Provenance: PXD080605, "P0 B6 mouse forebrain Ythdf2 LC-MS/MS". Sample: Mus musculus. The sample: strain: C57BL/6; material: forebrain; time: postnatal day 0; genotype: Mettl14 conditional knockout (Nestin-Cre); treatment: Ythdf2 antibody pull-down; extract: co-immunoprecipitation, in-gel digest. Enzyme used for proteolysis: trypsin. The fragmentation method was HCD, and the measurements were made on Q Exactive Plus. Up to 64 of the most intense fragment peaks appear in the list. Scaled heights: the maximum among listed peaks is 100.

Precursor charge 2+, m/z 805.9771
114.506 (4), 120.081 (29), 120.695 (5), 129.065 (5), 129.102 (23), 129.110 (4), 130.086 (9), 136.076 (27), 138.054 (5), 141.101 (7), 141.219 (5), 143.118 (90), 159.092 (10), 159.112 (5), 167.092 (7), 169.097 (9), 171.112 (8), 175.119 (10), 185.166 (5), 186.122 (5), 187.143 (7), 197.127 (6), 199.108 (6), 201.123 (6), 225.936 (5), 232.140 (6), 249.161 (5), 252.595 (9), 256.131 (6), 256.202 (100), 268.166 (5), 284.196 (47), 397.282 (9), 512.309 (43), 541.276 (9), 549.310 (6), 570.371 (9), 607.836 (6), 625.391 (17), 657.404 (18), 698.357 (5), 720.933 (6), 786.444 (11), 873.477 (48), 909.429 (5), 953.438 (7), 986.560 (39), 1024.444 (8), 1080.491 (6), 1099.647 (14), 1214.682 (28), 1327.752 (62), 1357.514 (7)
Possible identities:
1. [Carbamidomethyl]-IILDLISESPIKGR	high, 85%
2. other	very low, 15%
Monoisotopic mass: 1609.9403 Da
Mass error: -0.4 ppm
Intensity explained: 68%
Cleavages seen: 11 of 13
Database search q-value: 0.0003
From protein: Heterogeneous nuclear ribonucleoprotein K (Hnrnpk, P61979)
Neutral mass: 1609.940 Da
Assignments:
- a1, 143.118
- b1, 171.112
- y1, 175.119
- internal KG, 186.122
- internal IS, 201.123
- y2, 232.140
- a2, 256.202
- b2, 284.196
- b3, 397.282
- b4, 512.309
- y5, 570.371
- y11++, 607.836
- b5, 625.391
- y6, 657.404
- y7, 786.444
- y8, 873.477
- y9, 986.560
- y10, 1099.647
- y11, 1214.682
- y12, 1327.752